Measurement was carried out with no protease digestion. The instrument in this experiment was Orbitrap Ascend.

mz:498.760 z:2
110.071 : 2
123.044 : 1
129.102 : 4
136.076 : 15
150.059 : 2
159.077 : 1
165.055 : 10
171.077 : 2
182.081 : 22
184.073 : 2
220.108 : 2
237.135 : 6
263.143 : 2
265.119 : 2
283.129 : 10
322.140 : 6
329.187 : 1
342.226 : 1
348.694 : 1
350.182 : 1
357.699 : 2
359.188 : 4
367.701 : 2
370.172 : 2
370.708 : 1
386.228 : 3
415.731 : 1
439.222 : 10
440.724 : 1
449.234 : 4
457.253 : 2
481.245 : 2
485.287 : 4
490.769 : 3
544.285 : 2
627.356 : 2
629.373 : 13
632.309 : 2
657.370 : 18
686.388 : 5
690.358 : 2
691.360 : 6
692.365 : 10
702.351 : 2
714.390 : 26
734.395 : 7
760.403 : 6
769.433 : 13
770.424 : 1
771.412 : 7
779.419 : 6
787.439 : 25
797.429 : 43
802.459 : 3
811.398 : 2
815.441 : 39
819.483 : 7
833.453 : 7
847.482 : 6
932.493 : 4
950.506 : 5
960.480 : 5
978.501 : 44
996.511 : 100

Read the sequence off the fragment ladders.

For precursor m/z 498.760 and charge 2+: neutral mass 995.505 Da.

y series | from C-terminus | start H2O + H+ (19.018):
y1 182.081: +163.063 = Y
y2 283.129: +101.048 = T
y? 811.398: +528.269 = an unassigned stretch
What remains between the final y ion and the whole peptide (MH+)? 185.11 = a gap that fits G + K (order open)

b series, read from the N-terminus, beginning at a proton (1.007):
b? 342.226: +341.219 = an unassigned stretch
b? 457.253: +115.027 = D
b? 544.285: +87.032 = S
b? 657.370: +113.085 = L/I
b? 714.390: +57.020 = G
b? 815.441: +101.051 = T
(MH+ - H2O) less the final b ion: 163.06 = Y

Joining the ladders at b 342.226 and y 811.398: 156.10 = R

Partial sequence: <gap 185.11>RDSLGTY. Mass does not tell L from I, so L stands for either.

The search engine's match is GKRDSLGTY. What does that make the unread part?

GK weighs 185.116, for the gap of 185.11.
The peptide's calculated mass is 995.504 Da.

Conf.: confident
Annotation: {"996.511": "parent", "797.429": "b8-H2O", "815.441": "b8", "714.390": "b7", "787.439": "a8", "182.081": "y1", "657.370": "b6", "136.076": "imm(Y)", "629.373": "a6", "283.129": "y2", "322.140": "y3-H2O", "265.119": "y2-H2O", "457.253": "b4", "544.285": "b5", "357.699": "b7++", "811.398": "y7", "342.226": "b3", "329.187": "b6++", "348.694": "b7-H2O++"}